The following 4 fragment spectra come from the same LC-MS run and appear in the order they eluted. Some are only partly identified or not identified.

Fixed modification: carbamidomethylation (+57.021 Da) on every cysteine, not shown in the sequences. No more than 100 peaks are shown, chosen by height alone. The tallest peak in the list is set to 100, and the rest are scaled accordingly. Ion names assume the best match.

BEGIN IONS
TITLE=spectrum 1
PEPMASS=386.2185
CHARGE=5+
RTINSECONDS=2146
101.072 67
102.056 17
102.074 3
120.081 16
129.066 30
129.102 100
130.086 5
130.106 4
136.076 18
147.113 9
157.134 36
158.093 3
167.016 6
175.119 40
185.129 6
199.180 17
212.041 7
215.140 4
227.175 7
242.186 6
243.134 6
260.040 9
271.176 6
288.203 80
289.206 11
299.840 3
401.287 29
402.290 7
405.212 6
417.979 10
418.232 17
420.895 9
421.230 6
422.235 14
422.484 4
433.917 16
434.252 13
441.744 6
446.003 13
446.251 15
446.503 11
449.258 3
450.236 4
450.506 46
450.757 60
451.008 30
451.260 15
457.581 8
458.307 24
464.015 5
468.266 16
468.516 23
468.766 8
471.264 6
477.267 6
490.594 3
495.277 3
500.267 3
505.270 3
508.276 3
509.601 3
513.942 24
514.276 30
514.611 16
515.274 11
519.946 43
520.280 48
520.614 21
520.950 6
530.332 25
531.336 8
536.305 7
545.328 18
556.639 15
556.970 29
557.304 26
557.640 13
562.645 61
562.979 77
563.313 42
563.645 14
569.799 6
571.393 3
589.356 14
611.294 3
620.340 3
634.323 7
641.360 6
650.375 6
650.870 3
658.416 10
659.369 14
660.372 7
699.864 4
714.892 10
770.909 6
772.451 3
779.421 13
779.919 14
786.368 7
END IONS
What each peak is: 175.12 y1 +R, 288.20 y2 +L, 401.29 y3 +I, 530.33 y4 +E, 659.37 y5 +E, 772.45 y6 +L, 650.38 y10²⁺, 433.92 y10³⁺, 714.89 y11²⁺ +E, 779.42 y12²⁺ +E, 519.95 y12³⁺, 562.65 y13³⁺ +K, 129.07 b2 +GA, 509.60 b13³⁺, 158.09 y1-NH3, 271.18 y2-NH3, 641.36 y5-H2O, 770.91 y12-NH3²⁺, 611.29 b6-NH3, 569.80 b10-NH3²⁺, 101.07 a2, 102.06 imm(E), 102.07 a2 M+1, 289.21 y2 M+1, 402.29 y3 M+1, 434.25 y10³⁺ M+1, 520.28 y12³⁺ M+1, 520.61 y12³⁺ M+2, 520.95 y12³⁺ M+3, 531.34 y4 M+1, 562.98 y13³⁺ M+1, 563.31 y13³⁺ M+2, 563.65 y13³⁺ M+3, 650.87 y10²⁺ M+1, 660.37 y5 M+1, 779.92 y12²⁺ M+1
Match: GALKEEQRDKLEEILR
ID confidence: 0.99
From protein: U2 snRNP-associated SURP motif-containing protein (U2SURP, O15042)
Measured neutral mass: 1926.056 Da

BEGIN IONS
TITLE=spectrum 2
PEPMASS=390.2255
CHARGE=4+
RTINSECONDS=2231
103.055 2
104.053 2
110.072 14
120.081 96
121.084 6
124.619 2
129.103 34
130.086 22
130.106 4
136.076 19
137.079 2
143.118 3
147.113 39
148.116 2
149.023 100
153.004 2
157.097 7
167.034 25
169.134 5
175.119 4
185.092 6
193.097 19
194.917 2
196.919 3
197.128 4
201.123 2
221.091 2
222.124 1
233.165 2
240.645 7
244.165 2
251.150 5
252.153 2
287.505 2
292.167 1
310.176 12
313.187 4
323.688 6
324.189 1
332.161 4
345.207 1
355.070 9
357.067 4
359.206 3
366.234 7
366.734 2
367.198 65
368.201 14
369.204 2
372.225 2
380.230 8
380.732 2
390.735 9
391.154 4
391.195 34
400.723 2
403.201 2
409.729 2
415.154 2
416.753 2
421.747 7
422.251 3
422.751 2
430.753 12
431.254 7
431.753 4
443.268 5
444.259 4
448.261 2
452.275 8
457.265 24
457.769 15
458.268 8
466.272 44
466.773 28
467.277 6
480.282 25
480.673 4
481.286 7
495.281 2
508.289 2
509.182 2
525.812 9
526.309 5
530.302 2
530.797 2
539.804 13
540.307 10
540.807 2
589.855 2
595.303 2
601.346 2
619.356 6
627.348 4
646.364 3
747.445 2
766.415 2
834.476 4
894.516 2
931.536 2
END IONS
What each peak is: 147.11 y1 +K, 244.17 y2 +P, 430.75 y7²⁺, 287.51 y7³⁺, 931.54 y8 +A, 466.27 y8²⁺, 539.80 y9²⁺ +F, 480.28 b4, 627.35 b5 +F, 129.10 y1-H2O, 130.09 y1-NH3, 421.75 y7-H2O²⁺, 457.27 y8-H2O²⁺, 530.80 y9-H2O²⁺, 313.19 int. SKP, 120.08 imm(F), 121.08 imm(F) M+1, 130.11 y1-H2O M+1, 148.12 y1 M+1, 422.25 y7-H2O²⁺ M+1, 422.75 y7-H2O²⁺ M+2, 431.25 y7²⁺ M+1, 431.75 y7²⁺ M+2, 457.77 y8-H2O²⁺ M+1, 458.27 y8-H2O²⁺ M+2, 466.77 y8²⁺ M+1, 467.28 y8²⁺ M+2, 481.29 b4 M+1, 540.31 y9²⁺ M+1, 540.81 y9²⁺ M+2
Match: (ac)-QLPVFAKICSKPK
ID confidence: 0.80
Measured neutral mass: 1556.873 Da

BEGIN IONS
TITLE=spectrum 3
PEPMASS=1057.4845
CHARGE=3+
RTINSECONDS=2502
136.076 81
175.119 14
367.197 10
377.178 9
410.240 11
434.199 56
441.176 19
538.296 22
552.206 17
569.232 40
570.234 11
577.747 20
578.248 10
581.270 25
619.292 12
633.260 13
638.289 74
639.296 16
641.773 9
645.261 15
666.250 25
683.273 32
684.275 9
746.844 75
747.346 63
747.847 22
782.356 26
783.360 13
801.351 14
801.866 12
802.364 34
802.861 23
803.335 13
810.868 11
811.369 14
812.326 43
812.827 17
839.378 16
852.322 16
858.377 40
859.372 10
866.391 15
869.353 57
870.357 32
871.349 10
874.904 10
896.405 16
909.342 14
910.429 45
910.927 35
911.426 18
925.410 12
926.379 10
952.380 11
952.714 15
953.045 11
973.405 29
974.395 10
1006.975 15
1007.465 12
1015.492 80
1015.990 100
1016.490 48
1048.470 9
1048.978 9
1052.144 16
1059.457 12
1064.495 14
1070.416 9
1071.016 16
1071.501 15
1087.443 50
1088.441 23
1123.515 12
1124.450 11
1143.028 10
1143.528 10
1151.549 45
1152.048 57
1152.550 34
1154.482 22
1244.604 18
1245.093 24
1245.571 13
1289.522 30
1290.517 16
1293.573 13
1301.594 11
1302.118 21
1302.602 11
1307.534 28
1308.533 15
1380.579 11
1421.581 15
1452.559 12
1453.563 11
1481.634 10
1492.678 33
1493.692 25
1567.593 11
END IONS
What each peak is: 367.20 y3 +GYK, 925.41 y8, 1154.48 y11 +GGD, 577.75 y11²⁺, 641.77 y12²⁺ +Q, 1492.68 y14 +PL, 746.84 y14²⁺, 810.87 y15²⁺ +Q, 874.90 y16²⁺ +Q, 910.43 y17²⁺ +A, 1015.49 y19²⁺ +PI, 1151.55 y22²⁺ +GSQ, 1244.60 y23²⁺ +W, 1301.59 y24²⁺ +N, 441.18 b4, 569.23 b5 +Q, 683.27 b6 +N, 869.35 b7 +W, 926.38 b8 +G, 633.26 y12-NH3²⁺, 801.87 y15-H2O²⁺, 802.36 y15-NH3²⁺, 866.39 y16-NH3²⁺, 1006.98 y19-NH3²⁺, 1071.02 y20-NH3²⁺, 1143.03 y22-NH3²⁺, 552.21 b5-NH3, 666.25 b6-NH3, 852.32 b7-NH3, 909.34 b8-NH3, 1124.45 b10-NH3, 410.24 int. QPIA, 538.30 int. PIAQQ, 136.08 imm(Y), 570.23 b5 M+1, 578.25 y11²⁺ M+1, 684.28 b6 M+1, 747.35 y14²⁺ M+1, 747.85 y14²⁺ M+2, 802.86 y15-NH3²⁺ M+1, 811.37 y15²⁺ M+1, 870.36 b7 M+1, 910.93 y17²⁺ M+1, 911.43 y17²⁺ M+2, 1015.99 y19²⁺ M+1, 1016.49 y19²⁺ M+2, 1143.53 y22-NH3²⁺ M+1, 1152.05 y22²⁺ M+1, 1152.55 y22²⁺ M+2, 1493.69 y14 M+1
Match: (pyro)-QTNNQNWGSQPIAQQPLQGGDHSGNYGYK
ID confidence: 0.99
From protein: Heterogeneous nuclear ribonucleoprotein Q (SYNCRIP, O60506)
Measured neutral mass: 3169.432 Da

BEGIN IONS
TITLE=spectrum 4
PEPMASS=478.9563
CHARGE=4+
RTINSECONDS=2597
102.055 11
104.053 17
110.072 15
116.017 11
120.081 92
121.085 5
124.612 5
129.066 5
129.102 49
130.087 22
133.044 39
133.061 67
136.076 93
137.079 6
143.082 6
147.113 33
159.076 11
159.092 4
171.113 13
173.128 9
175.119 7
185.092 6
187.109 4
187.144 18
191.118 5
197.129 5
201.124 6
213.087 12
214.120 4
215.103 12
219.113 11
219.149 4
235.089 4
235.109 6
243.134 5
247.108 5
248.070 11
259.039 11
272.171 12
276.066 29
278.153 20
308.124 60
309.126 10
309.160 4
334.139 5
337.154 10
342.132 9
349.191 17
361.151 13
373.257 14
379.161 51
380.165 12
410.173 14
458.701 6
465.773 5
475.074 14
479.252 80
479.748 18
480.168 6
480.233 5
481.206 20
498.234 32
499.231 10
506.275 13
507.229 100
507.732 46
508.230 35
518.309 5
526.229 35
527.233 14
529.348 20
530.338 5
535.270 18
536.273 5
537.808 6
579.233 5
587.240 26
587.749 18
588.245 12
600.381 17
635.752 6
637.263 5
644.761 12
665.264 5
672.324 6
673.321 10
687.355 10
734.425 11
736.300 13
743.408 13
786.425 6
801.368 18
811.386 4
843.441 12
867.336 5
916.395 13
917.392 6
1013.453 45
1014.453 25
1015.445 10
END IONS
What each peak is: 147.11 y1 +K, 278.15 y2 +M, 349.19 y3 +A, 535.27 y4 +W, 672.32 y5 +H, 801.37 y6 +E, 916.40 y7 +D, 458.70 y7²⁺, 1013.45 y8 +P, 507.23 y8²⁺, 587.24 y9²⁺ +C, 644.76 y10²⁺ +D, 308.12 b3 +SGY, 379.16 b4 +A, 526.23 b5 +F, 129.10 y1-H2O, 130.09 y1-NH3, 635.75 y10-H2O²⁺, 361.15 b4-H2O, 498.23 a5, 185.09 int. PD-CO, 187.11 int. VD-CO, 191.12 int. AF-CO, 213.09 int. PD, 215.10 int. VD, 219.11 int. AF, 235.11 int. YA, 248.07 int. DC-CO, 276.07 int. DC, 342.13 int. PDE, 665.26 int. PDEHW, 736.30 int. PDEHWA, 102.06 imm(E), 104.05 imm(M), 110.07 imm(H), 120.08 imm(F), 133.04 imm(C(cam)), 136.08 imm(Y), 159.09 imm(W), 121.09 imm(F) M+1, 137.08 imm(Y) M+1, 309.13 b3 M+1, 380.17 b4 M+1, 507.73 y8²⁺ M+1, 508.23 y8²⁺ M+2, 527.23 b5 M+1, 536.27 y4 M+1, 917.39 y7 M+1, 1014.45 y8 M+1
Match: SGYAFVDCPDEHWAMK
ID confidence: 0.99
From protein: Insulin-like growth factor 2 mRNA-binding protein 1 (IGF2BP1, Q9NZI8)
Measured neutral mass: 1911.796 Da

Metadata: Organism: Homo sapiens. The sample: strain: HEK293T; medium: DMEM with 10% fetal calf serum and 2 mM glutamine; method: Q Exactive, HCD, label-free. The digesting enzyme was trypsin. Tandem mass spectra were obtained by HCD.